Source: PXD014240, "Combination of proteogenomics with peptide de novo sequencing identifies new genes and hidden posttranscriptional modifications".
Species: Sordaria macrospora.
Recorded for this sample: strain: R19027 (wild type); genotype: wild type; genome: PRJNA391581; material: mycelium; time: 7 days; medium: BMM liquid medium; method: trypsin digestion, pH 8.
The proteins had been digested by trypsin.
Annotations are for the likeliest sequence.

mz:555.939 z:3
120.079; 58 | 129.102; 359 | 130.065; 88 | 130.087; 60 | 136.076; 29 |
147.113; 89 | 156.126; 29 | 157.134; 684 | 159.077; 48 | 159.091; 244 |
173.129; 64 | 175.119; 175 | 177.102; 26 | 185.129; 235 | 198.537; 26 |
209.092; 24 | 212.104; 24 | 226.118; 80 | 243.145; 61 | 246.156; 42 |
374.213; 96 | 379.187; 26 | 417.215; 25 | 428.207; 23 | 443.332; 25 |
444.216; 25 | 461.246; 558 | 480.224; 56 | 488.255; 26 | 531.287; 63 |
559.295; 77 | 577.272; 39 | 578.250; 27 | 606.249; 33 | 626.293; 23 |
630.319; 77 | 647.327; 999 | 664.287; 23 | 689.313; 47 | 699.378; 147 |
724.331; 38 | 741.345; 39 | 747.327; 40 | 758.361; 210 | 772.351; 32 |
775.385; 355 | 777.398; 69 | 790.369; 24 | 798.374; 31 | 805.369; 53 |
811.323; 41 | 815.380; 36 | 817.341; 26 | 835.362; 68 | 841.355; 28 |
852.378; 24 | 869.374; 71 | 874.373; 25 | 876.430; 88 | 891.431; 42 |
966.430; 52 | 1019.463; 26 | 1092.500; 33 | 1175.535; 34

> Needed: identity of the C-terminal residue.
Arginine (R).

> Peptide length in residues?
Residues: 14.

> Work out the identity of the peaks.
175.119 y1
246.156 y2
374.213 y3
461.246 y4
647.327 y5
775.385 y6
876.430 y7
1092.500 y9
741.345 y12(2+)
185.129 b2
790.369 b7
891.431 b8
444.216 y4-NH3
758.361 y6-NH3
379.187 y6-H2O(2+)
1175.535 y10-CH4SO
157.134 a2
243.145 NK internal
159.091 W immonium

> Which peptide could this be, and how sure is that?
AINKM[Oxidation]DTTQWSQAR
How sure: 99%
Next best: nothing close

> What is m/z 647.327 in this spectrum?
The signal at m/z 647.327 corresponds to y5, namely the last 5 residues (WSQAR), charge 1+.

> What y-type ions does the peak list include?
y1, y2, y3, y4, y5, y6, y7, y9 and y12.